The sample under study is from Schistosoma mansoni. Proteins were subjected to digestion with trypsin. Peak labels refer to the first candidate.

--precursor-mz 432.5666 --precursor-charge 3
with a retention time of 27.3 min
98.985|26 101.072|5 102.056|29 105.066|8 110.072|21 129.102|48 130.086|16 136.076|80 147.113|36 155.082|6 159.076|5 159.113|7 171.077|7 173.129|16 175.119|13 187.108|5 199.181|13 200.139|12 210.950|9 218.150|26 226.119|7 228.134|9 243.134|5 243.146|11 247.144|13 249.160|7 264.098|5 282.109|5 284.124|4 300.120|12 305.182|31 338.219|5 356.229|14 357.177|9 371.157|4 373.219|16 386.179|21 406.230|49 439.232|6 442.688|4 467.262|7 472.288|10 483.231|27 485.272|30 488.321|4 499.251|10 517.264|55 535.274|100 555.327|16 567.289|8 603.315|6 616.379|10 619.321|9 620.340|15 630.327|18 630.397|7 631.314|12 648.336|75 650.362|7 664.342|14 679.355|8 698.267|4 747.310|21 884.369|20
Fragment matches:
  102.056 E immonium
  129.102 y1-H2O+
  130.086 y1-NH3+
  136.076 Y immonium
  147.113 y1+
  159.076 SA internal
  200.139 y2-H2O+
  218.150 y2+
  226.119 b2-NH3+
  228.134 NI internal
  243.134 IE internal
  243.146 b2+
  305.182 y3+
  338.219 b3-H2O+
  356.229 b3+
  357.177 NIE internal
  406.230 y4+
  467.262 b4-H2O+
  485.272 b4+
  517.264 y5-H2O+
  535.274 y5+
  620.340 a5+
  630.327 b5-H2O+
  631.314 b5-NH3+
  648.336 b5+
Interpretation: KNIEYIETSAK
Confidence: 99%
Formula: C57H94N14O20
Calculated mass: 1294.6769 Da
Intensity explained: 63%
Cleavages seen: 9 of 10
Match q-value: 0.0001